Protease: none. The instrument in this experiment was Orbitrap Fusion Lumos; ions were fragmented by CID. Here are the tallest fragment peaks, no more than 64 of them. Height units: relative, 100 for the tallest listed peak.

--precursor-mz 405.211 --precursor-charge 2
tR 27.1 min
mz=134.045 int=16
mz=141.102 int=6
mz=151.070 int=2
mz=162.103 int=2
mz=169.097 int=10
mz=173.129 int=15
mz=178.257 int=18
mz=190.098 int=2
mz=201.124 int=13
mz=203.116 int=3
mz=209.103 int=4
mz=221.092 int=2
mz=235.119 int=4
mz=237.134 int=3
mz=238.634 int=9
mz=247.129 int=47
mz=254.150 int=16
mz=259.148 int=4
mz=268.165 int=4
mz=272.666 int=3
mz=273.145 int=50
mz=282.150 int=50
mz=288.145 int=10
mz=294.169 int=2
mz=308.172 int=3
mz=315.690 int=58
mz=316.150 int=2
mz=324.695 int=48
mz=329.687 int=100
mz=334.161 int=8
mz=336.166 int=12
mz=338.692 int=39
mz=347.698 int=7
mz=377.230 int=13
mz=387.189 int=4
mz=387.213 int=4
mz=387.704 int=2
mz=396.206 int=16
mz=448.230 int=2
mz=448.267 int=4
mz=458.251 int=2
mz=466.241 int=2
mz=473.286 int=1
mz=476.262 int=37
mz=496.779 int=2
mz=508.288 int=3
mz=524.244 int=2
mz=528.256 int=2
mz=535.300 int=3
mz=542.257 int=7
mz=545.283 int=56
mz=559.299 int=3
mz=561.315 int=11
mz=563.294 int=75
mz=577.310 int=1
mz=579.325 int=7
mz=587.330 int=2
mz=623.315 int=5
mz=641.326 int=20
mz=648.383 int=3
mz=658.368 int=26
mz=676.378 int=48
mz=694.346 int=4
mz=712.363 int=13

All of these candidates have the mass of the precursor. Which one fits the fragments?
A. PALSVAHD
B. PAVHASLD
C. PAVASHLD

Answer: B

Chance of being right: 99%
Labelled peaks: y1 134.045 | y2 247.129 | y3 334.161 | y5 542.257 | y6 641.326 | y7 712.363 | b2 169.097 | b3 268.165 | b4++ 203.116 | b5 476.262 | b5++ 238.634 | b6 563.294 | b6++ 282.150 | b7 676.378 | b7++ 338.692 | y3-H2O 316.150 | y4-H2O 387.189 | y5-H2O 524.244 | y6-H2O 623.315 | y7-H2O 694.346 | b4-H2O 387.213 | b5-H2O 458.251 | b6-H2O 545.283 | b6-H2O++ 273.145 | b7-H2O 658.368 | b7-H2O++ 329.687 | a2 141.102 | a5 448.267 | a6 535.300 | a7 648.383 | precursor-H2O++ 396.206 | int(SL-CO) 173.129 | int(SL) 201.124 | int(HA) 209.103 | int(VH) 237.134 | int(AVH) 308.172